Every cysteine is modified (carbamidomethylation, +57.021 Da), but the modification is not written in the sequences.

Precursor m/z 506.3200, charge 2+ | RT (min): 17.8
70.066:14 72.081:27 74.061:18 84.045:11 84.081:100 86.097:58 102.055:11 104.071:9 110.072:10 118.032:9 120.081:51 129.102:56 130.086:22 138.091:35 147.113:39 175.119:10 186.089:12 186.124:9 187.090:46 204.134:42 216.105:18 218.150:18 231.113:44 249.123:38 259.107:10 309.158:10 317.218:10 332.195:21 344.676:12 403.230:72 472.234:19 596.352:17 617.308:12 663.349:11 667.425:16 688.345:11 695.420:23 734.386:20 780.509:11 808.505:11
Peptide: TARPGIVIGK (prob. 0.85)
Mods: none
Calculated monoisotopic mass: 1010.6237 Da
Precursor mass error: +1.8 ppm
Cleavages seen: 4 of 9
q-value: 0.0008
Precursor neutral mass: 1010.625 Da
Termini: one end was not made by the enzyme
Peak identities:
147.113  y1
204.134  y2
317.218  y3
596.352  b6
695.420  b7
808.505  b8
129.102  y1-H2O
130.086  y1-NH3
186.124  y2-H2O
74.061  a1
667.425  a7
780.509  a8
70.066  Imm-P
72.081  Imm-V
84.081  Imm-K-NH3
86.097  Imm-L/I

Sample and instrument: The sample: method: data-dependent acquisition. Digestion: trypsin. The technique used to fragment the peptides was HCD.